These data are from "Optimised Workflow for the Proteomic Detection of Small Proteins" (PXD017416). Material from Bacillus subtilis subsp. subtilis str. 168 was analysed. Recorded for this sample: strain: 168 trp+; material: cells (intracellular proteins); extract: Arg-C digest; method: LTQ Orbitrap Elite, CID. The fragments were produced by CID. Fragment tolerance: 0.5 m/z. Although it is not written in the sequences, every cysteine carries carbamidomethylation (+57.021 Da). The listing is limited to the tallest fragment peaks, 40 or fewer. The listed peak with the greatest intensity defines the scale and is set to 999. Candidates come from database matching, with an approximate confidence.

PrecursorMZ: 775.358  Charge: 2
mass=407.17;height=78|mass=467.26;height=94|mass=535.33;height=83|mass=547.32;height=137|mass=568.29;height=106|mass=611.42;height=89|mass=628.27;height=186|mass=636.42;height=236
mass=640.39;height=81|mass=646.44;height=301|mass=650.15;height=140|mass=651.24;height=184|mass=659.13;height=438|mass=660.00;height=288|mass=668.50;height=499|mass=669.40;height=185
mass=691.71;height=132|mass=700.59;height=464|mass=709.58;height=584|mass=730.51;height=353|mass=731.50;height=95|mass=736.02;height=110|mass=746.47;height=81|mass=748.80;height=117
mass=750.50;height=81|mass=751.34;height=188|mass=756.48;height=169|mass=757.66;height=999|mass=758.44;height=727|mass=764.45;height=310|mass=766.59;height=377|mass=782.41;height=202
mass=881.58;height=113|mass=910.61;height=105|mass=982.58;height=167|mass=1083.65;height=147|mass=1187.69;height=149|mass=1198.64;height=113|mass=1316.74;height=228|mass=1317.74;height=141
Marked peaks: 640.39 y5 | 881.58 y7 +IK | 982.58 y8 +T | 1083.65 y9 +T | 1198.64 y10 +D | 668.50 y11²⁺ +H | 467.26 b4 | 568.29 b5 +T | 669.40 b6 +T | 782.41 b7 +I | 910.61 b8 +K | 1187.69 b10 +NY | 1316.74 b11 +E | 659.13 b11²⁺ | 709.58 b12²⁺ +T | 750.50 y6-H2O | 751.34 y6-NH3 | 764.45 b7-H2O | 766.59 parent-H2O²⁺
Best candidate: VDHDTTIKNYETN [very strong, 99%]
Mods: none; Formula: C65H100N18O26; Monoisotopic mass: 1548.7056 Da; Explained intensity: 45%; Bonds covered: 10 of 12; From protein: Serine-protein kinase RsbW (rsbW, P17904); Position in protein: 148-160; Organism: Bacillus subtilis; Residues whose order the peaks leave open: V1-D2, N9-Y10